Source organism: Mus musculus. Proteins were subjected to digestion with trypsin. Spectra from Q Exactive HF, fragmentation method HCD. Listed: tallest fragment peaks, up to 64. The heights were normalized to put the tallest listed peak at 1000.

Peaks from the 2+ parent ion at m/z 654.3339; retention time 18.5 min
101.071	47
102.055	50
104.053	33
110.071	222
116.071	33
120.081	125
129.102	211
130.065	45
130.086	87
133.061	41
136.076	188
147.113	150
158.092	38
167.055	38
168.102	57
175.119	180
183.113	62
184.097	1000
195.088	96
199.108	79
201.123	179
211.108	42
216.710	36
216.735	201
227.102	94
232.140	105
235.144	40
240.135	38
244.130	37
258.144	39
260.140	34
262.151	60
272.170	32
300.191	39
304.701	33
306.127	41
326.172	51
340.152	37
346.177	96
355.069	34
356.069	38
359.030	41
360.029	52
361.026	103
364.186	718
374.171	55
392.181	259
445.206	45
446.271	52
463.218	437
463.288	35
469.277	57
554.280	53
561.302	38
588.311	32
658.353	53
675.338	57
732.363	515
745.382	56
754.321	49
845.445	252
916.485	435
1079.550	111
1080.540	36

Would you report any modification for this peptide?
Yes, the peptide is modified: succinylation on K1.

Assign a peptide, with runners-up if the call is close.
- K[Succinyl]YAIGSLNEGR, high, 90%

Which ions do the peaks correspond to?
175.119 = y1, 232.140 = y2, 588.311 = y5, 675.338 = y6, 732.363 = y7, 845.445 = y8, 916.485 = y9, 1079.550 = y10, 392.181 = b2, 463.218 = b3, 158.092 = y1-NH3, 374.171 = b2-H2O, 445.206 = b3-H2O, 201.123 = a1, 364.186 = a2, 240.135 = IGS-H2O internal, 258.144 = IGS internal, 102.055 = Imm-E, 136.076 = Imm-Y